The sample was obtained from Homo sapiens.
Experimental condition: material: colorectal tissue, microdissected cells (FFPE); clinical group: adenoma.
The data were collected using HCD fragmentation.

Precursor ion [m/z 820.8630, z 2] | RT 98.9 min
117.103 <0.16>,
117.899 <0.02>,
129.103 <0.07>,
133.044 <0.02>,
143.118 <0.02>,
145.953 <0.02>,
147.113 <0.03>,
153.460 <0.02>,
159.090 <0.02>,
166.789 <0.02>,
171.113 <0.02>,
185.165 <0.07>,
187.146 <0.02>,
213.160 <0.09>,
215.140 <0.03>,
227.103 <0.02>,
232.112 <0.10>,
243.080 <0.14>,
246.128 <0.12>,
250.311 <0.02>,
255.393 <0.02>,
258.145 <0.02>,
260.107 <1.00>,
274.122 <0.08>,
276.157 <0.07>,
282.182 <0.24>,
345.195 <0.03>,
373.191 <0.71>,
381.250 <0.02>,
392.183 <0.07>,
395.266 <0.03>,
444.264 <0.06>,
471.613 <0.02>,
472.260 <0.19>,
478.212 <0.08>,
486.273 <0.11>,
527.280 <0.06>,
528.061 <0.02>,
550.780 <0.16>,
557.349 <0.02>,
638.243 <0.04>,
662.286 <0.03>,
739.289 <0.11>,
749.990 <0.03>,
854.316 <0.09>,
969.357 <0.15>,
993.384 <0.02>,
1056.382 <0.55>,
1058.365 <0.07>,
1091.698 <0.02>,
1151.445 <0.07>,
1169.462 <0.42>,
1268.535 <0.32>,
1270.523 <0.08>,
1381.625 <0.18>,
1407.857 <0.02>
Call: VC(+57.02)IVLSDDTC(+57.02)SDEK
Posterior probability: 0.99
Modifications: carbamidomethylation on C2 and carbamidomethylation on C10; Chemical formula: C65H109N17O28S2; Intensity explained: 77%; Order not shown by the fragments: V1-C2, S11-D12
Fragment matches:
- 129.103: y1-18
- 133.044: C(cam) immonium
- 147.113: y1
- 185.165: int(IV-28)
- 213.160: int(IV)
- 232.112: a2
- 246.128: int(C(+57.02)I-28)
- 258.145: y2-18
- 260.107: b2
- 274.122: int(C(+57.02)I)
- 276.157: y2
- 345.195: a3
- 373.191: b3
- 444.264: a4
- 472.260: b4
- 478.212: y4
- 486.273: int(C(+57.02)IVL)
- 638.243: y5
- 739.289: y6
- 854.316: y7
- 969.357: y8
- 1056.382: y9
- 1151.445: y10-18
- 1169.462: y10
- 1268.535: y11
- 1381.625: y12